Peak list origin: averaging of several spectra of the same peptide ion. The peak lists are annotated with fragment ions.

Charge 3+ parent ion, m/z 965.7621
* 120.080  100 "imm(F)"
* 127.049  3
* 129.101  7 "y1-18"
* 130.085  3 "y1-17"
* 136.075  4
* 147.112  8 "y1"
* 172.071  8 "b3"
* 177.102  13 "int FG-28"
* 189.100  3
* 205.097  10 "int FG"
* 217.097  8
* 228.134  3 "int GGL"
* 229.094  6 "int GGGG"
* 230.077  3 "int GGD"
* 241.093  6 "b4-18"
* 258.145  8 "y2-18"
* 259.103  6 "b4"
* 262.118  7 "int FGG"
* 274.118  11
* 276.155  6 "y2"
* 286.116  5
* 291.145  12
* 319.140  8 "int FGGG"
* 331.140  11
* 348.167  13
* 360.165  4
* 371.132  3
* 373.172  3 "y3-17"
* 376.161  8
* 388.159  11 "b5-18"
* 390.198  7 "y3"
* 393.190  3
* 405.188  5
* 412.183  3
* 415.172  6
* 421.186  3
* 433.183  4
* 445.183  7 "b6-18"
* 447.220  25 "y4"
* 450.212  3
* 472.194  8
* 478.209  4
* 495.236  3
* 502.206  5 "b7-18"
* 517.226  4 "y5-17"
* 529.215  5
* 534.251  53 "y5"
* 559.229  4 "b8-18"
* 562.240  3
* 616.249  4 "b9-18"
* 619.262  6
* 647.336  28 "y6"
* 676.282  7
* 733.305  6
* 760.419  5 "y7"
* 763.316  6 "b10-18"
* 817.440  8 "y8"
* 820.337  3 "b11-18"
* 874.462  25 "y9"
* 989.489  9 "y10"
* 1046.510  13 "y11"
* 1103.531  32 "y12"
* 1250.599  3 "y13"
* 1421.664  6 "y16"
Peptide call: GGGSFGGGGFGGGGFGGGFGGGFGGDGGLLSGNEK, 90%
Modified residues: none
Theoretical neutral mass: 2894.2644 Da
Matched intensity: 75%
Backbone bonds with an ion: 16 of 34

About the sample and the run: In terms of species, the sample is from Homo sapiens. The fragments were produced by HCD.